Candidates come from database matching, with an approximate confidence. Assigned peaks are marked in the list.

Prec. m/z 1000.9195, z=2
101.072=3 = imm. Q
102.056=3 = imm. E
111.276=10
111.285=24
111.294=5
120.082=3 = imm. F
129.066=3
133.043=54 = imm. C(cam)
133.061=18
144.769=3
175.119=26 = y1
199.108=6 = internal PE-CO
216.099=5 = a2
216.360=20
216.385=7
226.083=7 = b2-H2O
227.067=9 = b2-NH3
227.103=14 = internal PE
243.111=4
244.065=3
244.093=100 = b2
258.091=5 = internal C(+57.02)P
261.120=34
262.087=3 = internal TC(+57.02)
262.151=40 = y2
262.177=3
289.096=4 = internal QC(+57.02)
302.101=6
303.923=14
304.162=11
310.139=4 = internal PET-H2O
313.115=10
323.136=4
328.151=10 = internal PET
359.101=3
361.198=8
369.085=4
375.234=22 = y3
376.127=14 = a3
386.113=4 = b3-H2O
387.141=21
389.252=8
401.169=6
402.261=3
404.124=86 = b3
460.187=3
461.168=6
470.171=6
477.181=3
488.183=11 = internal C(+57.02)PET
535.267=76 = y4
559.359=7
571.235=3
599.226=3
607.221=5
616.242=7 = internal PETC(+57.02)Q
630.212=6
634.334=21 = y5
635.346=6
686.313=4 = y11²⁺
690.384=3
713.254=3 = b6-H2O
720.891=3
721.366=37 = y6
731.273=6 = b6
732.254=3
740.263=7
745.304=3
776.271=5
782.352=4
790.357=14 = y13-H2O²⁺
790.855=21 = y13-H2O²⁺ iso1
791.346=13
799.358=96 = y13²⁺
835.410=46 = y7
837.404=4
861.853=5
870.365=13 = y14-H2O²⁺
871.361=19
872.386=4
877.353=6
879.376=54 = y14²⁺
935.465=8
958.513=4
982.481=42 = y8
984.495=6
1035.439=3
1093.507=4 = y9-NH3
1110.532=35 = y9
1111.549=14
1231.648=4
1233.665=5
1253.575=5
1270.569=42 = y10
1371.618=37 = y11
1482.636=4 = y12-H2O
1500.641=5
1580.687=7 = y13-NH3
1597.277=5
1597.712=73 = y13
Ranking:
#1 DQC(+57.02)PETC(+57.02)QFNSVC(+57.02)LSR, 99%
Chemical formula: C79H125N25O30S3 | Monoisotopic mass: 1999.8186 Da | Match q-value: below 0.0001 | Protein match: Agrin (Agrn, A2ASQ1) | Position in protein: 288-303 | Species: Mus musculus | Residues the ladder does not order: D1-Q2, P4-E5

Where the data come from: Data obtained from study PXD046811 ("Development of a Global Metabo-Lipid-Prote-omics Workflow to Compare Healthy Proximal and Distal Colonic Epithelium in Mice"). The sample comes from Mus musculus. Experimental condition: genotype: wild type; health: healthy. The digest was prepared with trypsin. Fragmentation was carried out by HCD, with Q Exactive HF-X as the instrument.